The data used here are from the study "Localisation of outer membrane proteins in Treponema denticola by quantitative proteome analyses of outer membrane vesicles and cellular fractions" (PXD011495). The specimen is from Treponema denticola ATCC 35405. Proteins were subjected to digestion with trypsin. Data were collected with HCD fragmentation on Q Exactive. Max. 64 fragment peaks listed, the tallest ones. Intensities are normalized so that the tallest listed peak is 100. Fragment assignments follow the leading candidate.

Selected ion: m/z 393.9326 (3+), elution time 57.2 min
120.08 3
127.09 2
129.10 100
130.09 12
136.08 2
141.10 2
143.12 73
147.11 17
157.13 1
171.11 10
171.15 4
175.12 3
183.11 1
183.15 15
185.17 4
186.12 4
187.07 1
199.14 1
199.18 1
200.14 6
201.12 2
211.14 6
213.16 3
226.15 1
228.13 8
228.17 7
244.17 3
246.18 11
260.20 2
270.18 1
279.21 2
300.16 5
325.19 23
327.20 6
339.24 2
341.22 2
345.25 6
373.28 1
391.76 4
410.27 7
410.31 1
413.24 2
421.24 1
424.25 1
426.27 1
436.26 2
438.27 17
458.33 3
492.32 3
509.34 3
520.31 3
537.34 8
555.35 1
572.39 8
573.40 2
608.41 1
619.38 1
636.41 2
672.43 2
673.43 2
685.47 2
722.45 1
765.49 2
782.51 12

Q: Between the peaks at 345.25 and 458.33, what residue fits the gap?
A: A difference of 113.08 is observed; it matches leucine or isoleucine (L/I), residue mass 113.08.

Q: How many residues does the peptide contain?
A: 11 residues.

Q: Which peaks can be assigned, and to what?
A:
- 129.10: y1-H2O
- 143.12: a2
- 325.19: int(PIN)
- 147.11: y1
- 438.27: int(PINI)
- 782.51: y7
- 130.09: y1-NH3
- 246.18: y2
- 171.11: b2
- 537.34: int(PINIV)
- 228.17: y2-H2O
- 345.25: y3
- 327.20: int(NIV)
- 391.76: y7++
- 458.33: y4
- 765.49: y7-NH3
- 685.47: y6
- 636.41: int(PINIVV)
- 339.24: int(KPI)
- 608.41: b6
- 426.27: int(NIVV)
- 270.18: b3
- 722.45: b7
- 555.35: y5-NH3

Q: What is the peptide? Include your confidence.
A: GIVKPINIVVK
Probability: 99%
Competing matches: n/a